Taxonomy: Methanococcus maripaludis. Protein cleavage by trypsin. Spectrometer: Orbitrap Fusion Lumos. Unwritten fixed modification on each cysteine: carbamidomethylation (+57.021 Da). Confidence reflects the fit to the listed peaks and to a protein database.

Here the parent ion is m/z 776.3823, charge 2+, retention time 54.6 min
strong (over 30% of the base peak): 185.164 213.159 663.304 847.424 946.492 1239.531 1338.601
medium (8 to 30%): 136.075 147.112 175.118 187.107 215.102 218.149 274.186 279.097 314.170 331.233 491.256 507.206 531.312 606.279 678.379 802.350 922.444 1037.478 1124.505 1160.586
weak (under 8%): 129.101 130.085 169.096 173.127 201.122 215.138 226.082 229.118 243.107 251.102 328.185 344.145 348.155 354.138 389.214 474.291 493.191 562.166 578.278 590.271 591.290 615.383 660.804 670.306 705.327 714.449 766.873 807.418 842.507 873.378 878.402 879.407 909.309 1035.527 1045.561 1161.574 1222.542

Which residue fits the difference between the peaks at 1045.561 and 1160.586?
The separation is 115.025, consistent with aspartate (D) at residue mass 115.027.

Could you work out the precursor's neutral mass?
Using (m/z − 1.00728) × 2, the mass is 1550.750 Da.

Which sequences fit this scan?
YDIDVVAIGN[+0.9840]GTASR [high, 98%]

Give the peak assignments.
* 136.075 = Y immonium
* 175.118 = y1
* 251.102 = a2
* 279.097 = b2
* 314.170 = int. DVV
* 328.185 = int. IDV
* 344.145 = int. DID
* 491.256 = y5
* 507.206 = b4
* 578.278 = a5
* 606.279 = b5
* 663.304 = y7
* 847.424 = y9
* 946.492 = b9
* 1045.561 = y11
* 1160.586 = y12

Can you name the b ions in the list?
b2, b4, b5 and b9.

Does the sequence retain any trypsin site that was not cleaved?
Count: 0.

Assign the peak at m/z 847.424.
The m/z 847.424 peak is y9, meaning the last 9 residues (AIGNGTASR), charge 1+.